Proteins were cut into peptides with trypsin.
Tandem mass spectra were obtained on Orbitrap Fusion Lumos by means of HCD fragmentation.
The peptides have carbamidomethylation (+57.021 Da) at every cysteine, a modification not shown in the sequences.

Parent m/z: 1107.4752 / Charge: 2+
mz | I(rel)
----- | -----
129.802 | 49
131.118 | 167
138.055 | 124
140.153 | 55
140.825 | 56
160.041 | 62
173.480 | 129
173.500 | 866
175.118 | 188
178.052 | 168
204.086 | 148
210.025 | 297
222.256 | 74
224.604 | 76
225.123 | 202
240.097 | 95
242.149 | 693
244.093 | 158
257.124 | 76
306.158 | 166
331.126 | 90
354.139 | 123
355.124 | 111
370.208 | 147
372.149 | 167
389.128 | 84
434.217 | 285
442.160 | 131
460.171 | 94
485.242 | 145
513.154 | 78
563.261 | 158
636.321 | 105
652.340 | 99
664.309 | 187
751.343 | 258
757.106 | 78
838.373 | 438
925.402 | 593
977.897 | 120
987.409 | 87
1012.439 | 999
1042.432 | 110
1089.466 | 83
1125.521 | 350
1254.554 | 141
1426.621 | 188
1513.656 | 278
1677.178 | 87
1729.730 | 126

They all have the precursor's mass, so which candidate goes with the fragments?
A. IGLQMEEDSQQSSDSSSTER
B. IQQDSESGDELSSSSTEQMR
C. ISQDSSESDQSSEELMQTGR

Answer: B, IQQDSESGDELSSSSTEQMR.

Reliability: firm
Assigned peaks: 1012.439 y9; 242.149 b2; 925.402 y8; 838.373 y7; 1125.521 y10; 434.217 y3; 1513.656 y14; 751.343 y6; 225.123 b2-NH3; 175.118 y1; 1426.621 y13; 664.309 y5; 372.149 internal QQD; 306.158 y2; 563.261 y4; 244.093 internal QD; 370.208 b3; 485.242 b4; 1254.554 y11; 1729.730 y16; 977.897 y18-H2O++; 1042.432 y19-NH3++; 460.171 internal QDSE; 331.126 internal QDS; 389.128 internal ESGD; 257.124 internal QQ